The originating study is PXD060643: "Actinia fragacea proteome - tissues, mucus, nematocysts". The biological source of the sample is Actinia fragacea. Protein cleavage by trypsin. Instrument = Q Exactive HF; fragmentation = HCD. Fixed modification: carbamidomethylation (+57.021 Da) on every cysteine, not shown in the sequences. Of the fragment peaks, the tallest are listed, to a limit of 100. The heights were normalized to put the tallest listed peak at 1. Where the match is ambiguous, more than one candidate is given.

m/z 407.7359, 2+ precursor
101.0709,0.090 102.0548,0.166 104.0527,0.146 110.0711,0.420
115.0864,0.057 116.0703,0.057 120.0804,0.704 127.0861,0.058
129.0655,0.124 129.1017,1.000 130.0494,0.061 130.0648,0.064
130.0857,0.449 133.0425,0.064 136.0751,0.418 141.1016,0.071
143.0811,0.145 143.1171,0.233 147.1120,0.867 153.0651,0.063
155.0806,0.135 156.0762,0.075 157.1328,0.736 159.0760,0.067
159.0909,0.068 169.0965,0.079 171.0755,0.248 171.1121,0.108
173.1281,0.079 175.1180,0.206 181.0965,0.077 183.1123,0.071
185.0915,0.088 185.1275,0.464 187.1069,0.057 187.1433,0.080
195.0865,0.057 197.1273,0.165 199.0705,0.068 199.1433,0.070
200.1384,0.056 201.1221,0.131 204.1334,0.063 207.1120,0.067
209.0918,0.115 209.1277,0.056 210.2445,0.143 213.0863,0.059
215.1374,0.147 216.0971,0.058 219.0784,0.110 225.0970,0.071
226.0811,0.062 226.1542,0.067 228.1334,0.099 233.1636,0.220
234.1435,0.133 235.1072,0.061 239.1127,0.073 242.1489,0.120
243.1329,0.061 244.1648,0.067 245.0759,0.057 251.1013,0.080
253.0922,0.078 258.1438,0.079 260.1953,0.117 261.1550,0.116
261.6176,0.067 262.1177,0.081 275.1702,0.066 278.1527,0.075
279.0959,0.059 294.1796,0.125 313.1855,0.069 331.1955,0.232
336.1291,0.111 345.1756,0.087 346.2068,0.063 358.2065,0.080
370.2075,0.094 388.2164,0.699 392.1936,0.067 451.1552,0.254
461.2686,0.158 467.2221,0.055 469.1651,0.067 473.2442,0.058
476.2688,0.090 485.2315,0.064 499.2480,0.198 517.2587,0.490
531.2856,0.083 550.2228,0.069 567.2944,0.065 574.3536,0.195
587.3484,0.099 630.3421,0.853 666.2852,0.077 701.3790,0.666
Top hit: LAIEGPSK
Match probability: 99%
Mods: none
Calculated mass: 813.4596 Da
Precursor error: -2.9 ppm
Intensity explained: 44%
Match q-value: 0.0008
Measured neutral mass: 813.457 Da
Specificity: one end was not made by the enzyme
What each peak is: E immonium 102.0548, y1-18 129.1017, y1-17 130.0857, y1 147.1120, a2 157.1328, b2 185.1275, y2 234.1435, y3-18 313.1855, y3 331.1955, y4-18 370.2075, y4 388.2164, y5-18 499.2480, y5 517.2587, y6 630.3421, y7 701.3790